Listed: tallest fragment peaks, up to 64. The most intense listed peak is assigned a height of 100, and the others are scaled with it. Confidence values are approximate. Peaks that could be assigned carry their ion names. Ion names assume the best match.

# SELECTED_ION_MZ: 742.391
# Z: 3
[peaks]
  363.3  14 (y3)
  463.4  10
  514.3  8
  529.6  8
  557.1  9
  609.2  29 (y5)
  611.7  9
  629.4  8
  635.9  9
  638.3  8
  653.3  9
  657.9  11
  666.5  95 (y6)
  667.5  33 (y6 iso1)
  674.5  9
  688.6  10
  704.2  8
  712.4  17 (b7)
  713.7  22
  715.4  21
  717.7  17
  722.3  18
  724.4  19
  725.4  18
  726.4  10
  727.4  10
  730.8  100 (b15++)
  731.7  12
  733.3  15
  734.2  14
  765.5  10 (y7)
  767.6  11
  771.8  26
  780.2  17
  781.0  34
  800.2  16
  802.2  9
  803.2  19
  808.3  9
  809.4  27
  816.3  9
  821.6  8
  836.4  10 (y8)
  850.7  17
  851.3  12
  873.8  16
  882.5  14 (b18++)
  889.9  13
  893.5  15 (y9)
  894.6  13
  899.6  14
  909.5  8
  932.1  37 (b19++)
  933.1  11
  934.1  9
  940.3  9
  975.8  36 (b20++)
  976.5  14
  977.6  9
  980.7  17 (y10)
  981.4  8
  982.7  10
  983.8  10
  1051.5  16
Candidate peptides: {"KNSTPLAASFN(deam)LSGAVGFVSTR": "more likely than not, 70%", "KN(deam)STPLAASFNLSGAVGFVSTR": "less likely, 20%"}
The doubt is over which residue is modified.

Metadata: The study covers Bathymodiolus thermophilus and Bathymodiolus azoricus. Conditions of this sample: material: gill tissue. Digestion enzyme: trypsin. Fragments were measured at unit resolution, so match them within 0.5 m/z.